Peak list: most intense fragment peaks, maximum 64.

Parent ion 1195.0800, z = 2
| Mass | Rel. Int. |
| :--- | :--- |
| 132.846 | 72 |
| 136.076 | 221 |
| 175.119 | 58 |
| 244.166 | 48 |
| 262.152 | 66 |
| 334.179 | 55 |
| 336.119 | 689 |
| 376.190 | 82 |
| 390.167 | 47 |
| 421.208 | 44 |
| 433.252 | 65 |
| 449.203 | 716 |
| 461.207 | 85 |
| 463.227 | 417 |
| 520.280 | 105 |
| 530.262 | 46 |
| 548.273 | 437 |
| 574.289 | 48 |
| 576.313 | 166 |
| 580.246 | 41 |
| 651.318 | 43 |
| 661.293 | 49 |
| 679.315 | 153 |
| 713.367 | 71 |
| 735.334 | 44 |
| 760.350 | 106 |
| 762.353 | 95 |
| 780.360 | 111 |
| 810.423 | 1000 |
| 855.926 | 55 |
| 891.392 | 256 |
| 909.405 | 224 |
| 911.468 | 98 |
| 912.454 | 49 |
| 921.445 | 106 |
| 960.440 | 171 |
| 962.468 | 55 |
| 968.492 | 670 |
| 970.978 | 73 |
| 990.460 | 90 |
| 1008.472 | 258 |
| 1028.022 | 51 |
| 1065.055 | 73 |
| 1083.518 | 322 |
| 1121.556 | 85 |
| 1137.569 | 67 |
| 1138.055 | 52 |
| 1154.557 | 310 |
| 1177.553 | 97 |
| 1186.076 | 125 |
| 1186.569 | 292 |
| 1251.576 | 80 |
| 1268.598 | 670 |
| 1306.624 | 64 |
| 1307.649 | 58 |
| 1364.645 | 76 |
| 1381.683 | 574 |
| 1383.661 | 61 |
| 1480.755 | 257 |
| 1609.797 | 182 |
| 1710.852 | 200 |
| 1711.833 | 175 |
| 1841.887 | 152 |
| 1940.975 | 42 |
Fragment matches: 175.12 y1 +R, 262.15 y2 +S, 376.19 y3 +N, 463.23 y4 +S, 576.31 y5 +L, 713.37 y6 +H, 810.42 y7 +P, 911.47 y8 +T, 968.49 y9 +G, 1083.52 y10 +D, 1154.56 y11 +A, 1268.60 y12 +N, 1381.68 y13 +L, 1480.76 y14 +V, 1609.80 y15 +E, 1710.85 y16 +T, 855.93 y16²⁺, 1841.89 y17 +M, 921.45 y17²⁺, 970.98 y18²⁺ +V, 1137.57 y21²⁺ +GYL, 336.12 b3 +DGY, 449.20 b4 +L, 548.27 b5 +V, 679.32 b6 +M, 780.36 b7 +T, 909.41 b8 +E, 1008.47 b9 +V, 1121.56 b10 +L, 1306.62 b12 +NA, 1251.58 y12-NH3, 1364.65 y13-NH3, 962.47 y18-NH3²⁺, 530.26 b5-H2O, 762.35 b7-H2O, 891.39 b8-H2O, 990.46 b9-H2O, 421.21 a4, 520.28 a5, 651.32 a6, 1186.08 prec-H2O²⁺, 1186.57 prec-NH3²⁺, 334.18 internal-GYL, 461.21 internal-VMTE, 136.08 immonium Y
Top candidate: DGYLVMTEVLNADGTPHLSNSR, probability 0.99
Modifications: none
Elemental formula: C101H161N29O36S
Mass error: +3.1 ppm
Share of listed intensity explained: 88%
Cleavages seen: 20 of 21
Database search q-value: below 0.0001
Source protein: Glutamine synthetase (Celly_2396, F0RH09)
Protein's organism: Cellulophaga lytica

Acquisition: Organisms in this study: Cellulophaga lytica and Pseudosulfitobacter pseudonitzschiae. Recorded for this sample: material: cells from agar colonies; medium: RMAR agar (1.2% agar). The digest was prepared with trypsin. Run on Orbitrap Exploris 480, fragmented with HCD.